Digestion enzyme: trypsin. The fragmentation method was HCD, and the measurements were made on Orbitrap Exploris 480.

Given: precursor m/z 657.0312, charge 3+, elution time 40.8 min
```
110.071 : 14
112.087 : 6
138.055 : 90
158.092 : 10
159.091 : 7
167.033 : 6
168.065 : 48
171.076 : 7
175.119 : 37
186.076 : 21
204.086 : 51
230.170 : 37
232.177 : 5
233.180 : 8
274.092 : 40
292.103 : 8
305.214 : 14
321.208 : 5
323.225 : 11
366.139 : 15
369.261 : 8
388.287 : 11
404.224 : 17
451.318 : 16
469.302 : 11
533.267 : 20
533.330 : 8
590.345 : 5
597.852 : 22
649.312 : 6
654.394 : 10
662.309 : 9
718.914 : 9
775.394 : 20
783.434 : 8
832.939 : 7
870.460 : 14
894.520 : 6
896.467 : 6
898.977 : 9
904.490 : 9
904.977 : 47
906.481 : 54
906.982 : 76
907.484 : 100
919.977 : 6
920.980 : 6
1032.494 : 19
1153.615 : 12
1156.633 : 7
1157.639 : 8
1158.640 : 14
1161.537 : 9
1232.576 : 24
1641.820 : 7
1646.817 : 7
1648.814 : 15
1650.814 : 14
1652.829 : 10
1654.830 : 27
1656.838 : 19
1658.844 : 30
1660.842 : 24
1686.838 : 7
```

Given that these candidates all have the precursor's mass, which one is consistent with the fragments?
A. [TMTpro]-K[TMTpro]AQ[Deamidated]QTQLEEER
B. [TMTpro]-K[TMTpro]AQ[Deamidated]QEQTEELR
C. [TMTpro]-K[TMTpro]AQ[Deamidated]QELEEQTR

Choice C ([TMTpro]-K[TMTpro]AQ[Deamidated]QELEEQTR).

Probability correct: 99%
What each peak is: 175.12 -> y1; 404.22 -> y3; 533.27 -> y4; 662.31 -> y5; 775.39 -> y6; 1032.49 -> y8; 1161.54 -> y9; 1232.58 -> y10; 369.26 -> b1 2+; 469.30 -> b3 2+; 533.33 -> b4 2+; 597.85 -> b5 2+; 654.39 -> b6 2+; 718.91 -> b7 2+; 783.43 -> b8 2+; 158.09 -> y1-NH3; 112.09 -> immonium R-NH3; 305.21 -> whole tag